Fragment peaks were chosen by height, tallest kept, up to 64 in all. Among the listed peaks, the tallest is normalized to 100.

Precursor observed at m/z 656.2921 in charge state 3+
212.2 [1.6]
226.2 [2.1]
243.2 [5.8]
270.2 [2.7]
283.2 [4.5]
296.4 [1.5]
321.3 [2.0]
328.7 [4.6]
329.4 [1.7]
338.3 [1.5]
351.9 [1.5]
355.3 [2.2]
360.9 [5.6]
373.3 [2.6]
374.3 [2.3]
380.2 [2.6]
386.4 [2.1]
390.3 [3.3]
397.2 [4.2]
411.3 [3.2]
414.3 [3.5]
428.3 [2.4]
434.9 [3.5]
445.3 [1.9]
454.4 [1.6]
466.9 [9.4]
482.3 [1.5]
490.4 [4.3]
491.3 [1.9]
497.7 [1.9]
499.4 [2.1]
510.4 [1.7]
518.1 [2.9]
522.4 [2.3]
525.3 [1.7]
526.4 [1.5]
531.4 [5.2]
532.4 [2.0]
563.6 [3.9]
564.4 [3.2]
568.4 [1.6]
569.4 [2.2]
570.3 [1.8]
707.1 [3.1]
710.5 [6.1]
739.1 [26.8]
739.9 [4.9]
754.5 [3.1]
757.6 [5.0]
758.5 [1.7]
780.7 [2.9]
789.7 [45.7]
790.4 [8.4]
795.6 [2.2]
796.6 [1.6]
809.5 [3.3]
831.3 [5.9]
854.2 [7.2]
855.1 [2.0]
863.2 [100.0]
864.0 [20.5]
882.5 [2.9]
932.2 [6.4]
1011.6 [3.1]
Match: NQFTGNDEEPDERLM[Oxidation]R
Posterior probability: 0.99
Mods: oxidation on M15; Monoisotopic mass: 1965.8487 Da; Error: +2.9 ppm; Share of listed intensity explained: 50%; Measured neutral mass: 1965.854 Da; Residues whose order the peaks leave open: N1-Q2, G5-E9, P10-R16
What each peak is: 863.2 y14^2, 789.7 y13^2, 739.1 y12^2, 466.9 y7^2, 243.2 b2, 518.1 b9^2

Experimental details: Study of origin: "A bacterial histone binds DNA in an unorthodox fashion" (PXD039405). Experimental condition: organism: Bdellovibrio bacteriovorus; material: cells; extract: sucrose gradient top fraction (soluble cytosolic proteins); method: LTQ Orbitrap Velos, CID, 120 min stepped gradient. Proteins were digested with trypsin. Fragmentation used: CID. Fragment masses are of low resolution, good to about 0.5 m/z.